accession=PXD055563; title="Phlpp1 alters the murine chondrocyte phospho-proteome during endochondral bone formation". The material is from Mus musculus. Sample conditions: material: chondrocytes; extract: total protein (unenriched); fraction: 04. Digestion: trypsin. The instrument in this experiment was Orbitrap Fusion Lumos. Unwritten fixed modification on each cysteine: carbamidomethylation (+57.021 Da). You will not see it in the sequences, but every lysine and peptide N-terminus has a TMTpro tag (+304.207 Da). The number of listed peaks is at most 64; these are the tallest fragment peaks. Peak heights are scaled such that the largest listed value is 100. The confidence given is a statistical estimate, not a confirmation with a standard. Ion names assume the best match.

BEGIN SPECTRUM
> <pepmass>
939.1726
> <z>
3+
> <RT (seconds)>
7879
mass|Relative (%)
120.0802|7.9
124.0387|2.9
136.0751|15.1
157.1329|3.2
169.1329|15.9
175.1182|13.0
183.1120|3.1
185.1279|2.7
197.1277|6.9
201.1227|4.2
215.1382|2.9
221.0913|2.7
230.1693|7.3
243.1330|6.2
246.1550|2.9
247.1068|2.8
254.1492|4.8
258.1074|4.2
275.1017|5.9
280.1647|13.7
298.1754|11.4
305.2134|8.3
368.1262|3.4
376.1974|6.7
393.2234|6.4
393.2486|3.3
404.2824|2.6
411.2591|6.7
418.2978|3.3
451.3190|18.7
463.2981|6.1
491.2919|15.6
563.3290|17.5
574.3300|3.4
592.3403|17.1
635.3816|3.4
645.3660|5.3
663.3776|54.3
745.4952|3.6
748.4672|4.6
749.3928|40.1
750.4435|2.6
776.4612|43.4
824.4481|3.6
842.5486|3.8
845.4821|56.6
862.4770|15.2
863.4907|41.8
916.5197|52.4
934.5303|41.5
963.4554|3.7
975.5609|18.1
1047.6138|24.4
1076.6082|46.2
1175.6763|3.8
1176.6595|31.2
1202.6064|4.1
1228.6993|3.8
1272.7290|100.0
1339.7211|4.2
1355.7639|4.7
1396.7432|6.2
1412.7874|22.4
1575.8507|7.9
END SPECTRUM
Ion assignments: {"y1": 175.1182, "y2": 246.1550, "y3": 393.2234, "y5": 563.3290, "y7": 749.3928, "y8": 862.4770, "y9": 975.5609, "y10": 1076.6082, "y11": 1175.6763, "y12": 1272.7290, "b1": 491.2919, "b2": 592.3403, "b3": 663.3776, "b4": 776.4612, "b5": 863.4907, "b6": 934.5303, "b7": 1047.6138, "b8": 1176.6595, "b9": 1339.7211, "b10": 1396.7432, "y3-NH3": 376.1974, "y13-CH4SO": 1355.7639, "y14-CH4SO": 1412.7874, "y15-CH4SO": 1575.8507, "b2-H2O": 574.3300, "b3-H2O": 645.3660, "b5-H2O": 845.4821, "b6-H2O": 916.5197, "a1": 463.2981, "a3": 635.3816, "a4": 748.4672, "AI-CO internal": 157.1329, "PV-CO internal": 169.1329, "IS-H2O internal": 183.1120, "AI internal": 185.1279, "PV internal": 197.1277, "IS internal": 201.1227, "TL internal": 215.1382, "YG internal": 221.0913, "LE internal": 243.1330, "GEA internal": 258.1074, "PVT-H2O internal": 280.1647, "PVT internal": 298.1754, "YGM(+15.99) internal": 368.1262, "PVTL internal": 411.2591, "Imm-F": 120.0802, "Imm-Y": 136.0751, "tag ion": 305.2134}
Peptide call: WTAISALEYGM(+15.99)PVTLIGEAVFAR (prob. 99%)
Modified residues: oxidation on M11; Explained intensity: 92%; Bond coverage: 20 of 22; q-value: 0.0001; Organism: Mus musculus; Neutral mass: 2814.496 Da